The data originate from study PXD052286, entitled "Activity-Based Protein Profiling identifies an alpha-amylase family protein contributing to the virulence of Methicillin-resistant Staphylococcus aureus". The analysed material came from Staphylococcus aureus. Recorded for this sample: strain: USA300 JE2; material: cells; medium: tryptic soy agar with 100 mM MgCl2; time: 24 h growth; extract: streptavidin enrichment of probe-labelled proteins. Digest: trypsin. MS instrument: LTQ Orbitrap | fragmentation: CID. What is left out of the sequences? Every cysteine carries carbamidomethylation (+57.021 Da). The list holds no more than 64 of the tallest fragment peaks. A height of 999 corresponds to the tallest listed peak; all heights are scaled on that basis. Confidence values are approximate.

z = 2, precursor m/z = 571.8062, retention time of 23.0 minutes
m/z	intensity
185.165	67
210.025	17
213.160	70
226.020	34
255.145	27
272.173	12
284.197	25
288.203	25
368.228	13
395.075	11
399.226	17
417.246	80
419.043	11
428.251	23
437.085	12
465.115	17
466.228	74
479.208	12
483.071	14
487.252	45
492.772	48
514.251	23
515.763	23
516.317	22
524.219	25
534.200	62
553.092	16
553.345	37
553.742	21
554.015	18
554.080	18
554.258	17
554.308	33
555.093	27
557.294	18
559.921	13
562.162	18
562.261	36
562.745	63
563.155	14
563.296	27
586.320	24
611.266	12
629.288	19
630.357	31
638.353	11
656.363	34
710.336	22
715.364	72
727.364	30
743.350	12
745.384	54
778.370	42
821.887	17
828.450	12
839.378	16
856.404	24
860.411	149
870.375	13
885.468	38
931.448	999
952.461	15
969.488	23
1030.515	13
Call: SAVGIEVPNEK
Confidence in the match: highly likely, 90%
Alternatives: none in contention
Modifications: none
Molecular formula: C49H83N13O18
Calculated mass: 1141.5979 Da
Error: -0.0 ppm
Intensity explained: 12%
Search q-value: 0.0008
Protein match: DNA translocase FtsK (ftsK, P64164)
Species: Staphylococcus aureus
Observed mass: 1141.598 Da
Order not fixed by the main ion series: S1-A2, P8-K11
Matched peaks:
* 715.364 = y6
* 492.772 = y9²⁺
* 487.252 = y4
* 885.468 = y8
* 656.363 = b7
* 563.296 = precursor-NH3²⁺
* 586.320 = y5
* 428.251 = b5
* 557.294 = b6
* 828.450 = y7
* 638.353 = b7-H2O